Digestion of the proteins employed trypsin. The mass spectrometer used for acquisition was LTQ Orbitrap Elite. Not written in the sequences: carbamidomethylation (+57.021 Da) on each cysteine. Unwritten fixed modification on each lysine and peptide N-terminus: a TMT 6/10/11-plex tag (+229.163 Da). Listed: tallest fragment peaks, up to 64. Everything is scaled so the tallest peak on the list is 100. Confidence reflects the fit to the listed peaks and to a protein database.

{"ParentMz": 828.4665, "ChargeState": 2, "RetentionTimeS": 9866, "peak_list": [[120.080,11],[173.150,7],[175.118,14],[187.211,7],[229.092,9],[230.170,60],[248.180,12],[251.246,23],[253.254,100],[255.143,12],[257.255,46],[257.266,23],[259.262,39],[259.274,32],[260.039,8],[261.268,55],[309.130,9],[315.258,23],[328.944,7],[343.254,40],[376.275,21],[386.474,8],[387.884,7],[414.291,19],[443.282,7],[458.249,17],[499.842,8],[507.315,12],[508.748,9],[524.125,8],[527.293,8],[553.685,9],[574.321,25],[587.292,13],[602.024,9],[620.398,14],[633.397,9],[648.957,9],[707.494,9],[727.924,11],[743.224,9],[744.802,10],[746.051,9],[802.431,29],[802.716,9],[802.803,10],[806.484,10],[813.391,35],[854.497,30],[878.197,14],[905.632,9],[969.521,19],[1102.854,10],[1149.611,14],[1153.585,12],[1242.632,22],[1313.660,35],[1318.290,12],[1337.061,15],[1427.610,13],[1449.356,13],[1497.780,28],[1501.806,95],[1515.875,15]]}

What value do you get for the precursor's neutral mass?
Evaluating 2 × (m/z − 1.00728) gives 1654.918 Da.

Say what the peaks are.
376.28: y1+ +K; 507.32: y2+ +M; 620.40: y3+ +L; 854.50: y5+ +FS; 969.52: y6+ +D; 1242.63: y8+ +CL; 1313.66: y9+ +A; 343.25: b1+ +I; 414.29: b2+ +A; 574.32: b3+ +C; 802.43: b5+ +LD; 1149.61: b8+ +FSL; 315.26: a1+; 120.08: immonium F; 230.17: tag ion

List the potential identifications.
IACLDFSLMK
Est. probability: 99%

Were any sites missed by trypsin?
The peptide contains none.

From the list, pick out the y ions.
y1, y2, y3, y5, y6, y8 and y9.

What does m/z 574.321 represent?
It is b3+ at m/z 574.321: the first 3 residues (IAC), charge 1+.